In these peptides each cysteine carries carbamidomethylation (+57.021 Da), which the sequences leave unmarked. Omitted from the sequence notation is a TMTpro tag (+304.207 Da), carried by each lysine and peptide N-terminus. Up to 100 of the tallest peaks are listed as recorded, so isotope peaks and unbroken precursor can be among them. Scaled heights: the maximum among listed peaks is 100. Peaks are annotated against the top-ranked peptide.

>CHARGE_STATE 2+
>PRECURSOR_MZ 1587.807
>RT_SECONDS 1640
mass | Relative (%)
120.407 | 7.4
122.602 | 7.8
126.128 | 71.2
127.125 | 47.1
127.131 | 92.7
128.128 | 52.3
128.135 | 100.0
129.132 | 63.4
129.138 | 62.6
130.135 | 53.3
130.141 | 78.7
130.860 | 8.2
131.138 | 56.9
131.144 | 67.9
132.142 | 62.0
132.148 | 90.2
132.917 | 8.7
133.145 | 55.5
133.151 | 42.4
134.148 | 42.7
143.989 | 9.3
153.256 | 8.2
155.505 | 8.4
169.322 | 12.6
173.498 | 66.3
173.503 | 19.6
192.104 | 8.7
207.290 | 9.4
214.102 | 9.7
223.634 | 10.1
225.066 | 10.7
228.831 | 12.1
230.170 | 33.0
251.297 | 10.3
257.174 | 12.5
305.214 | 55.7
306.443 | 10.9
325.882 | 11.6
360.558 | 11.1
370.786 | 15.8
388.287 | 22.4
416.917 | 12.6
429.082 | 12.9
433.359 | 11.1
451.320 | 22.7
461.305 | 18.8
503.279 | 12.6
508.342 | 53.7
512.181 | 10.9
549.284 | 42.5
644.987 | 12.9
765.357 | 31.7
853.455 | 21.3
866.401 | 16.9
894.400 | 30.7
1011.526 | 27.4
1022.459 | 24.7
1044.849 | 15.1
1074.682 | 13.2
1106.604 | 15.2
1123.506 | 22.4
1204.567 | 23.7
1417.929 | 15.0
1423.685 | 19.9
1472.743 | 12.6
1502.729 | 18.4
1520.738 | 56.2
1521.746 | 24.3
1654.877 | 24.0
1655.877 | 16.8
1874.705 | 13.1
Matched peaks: 126.128 reporter ion, 127.125 reporter ion, 127.131 reporter ion, 128.128 reporter ion, 128.135 reporter ion, 129.132 reporter ion, 129.138 reporter ion, 130.135 reporter ion, 130.141 reporter ion, 131.138 reporter ion, 131.144 reporter ion, 132.142 reporter ion, 132.148 reporter ion, 133.145 reporter ion, 133.151 reporter ion, 134.148 reporter ion, 305.214 tag ion, 451.320 y1, 508.342 y2, 549.284 b2, 765.357 b4, 853.455 y5, 866.401 a5, 894.400 b5, 1011.526 y7, 1022.459 b6, 1123.506 b7, 1204.567 b8-H2O, 1423.685 y11, 1502.729 y12-H2O, 1520.738 y12, 1521.746 y12 isotope, 1654.877 b9, 1655.877 b9 isotope
Top hit: EDSEEQTVKPGPEEGTSEEGK
Match confidence: 0.99
Modifications: only the fixed ones; Share of listed intensity explained: 75%; Backbone bonds with an ion: 11 of 20; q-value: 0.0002; Measured neutral mass: 3173.599 Da; Residues the ladder does not order: E1-D2, S3-E4, V8-K9, G11-E14, G15-T16, S17-E19

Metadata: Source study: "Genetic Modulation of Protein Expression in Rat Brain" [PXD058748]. This sample is of Rattus norvegicus origin. Recorded for this sample: material: whole brain. The protein sample was treated with trypsin for digestion. Fragmentation: HCD; instrument: Orbitrap Fusion.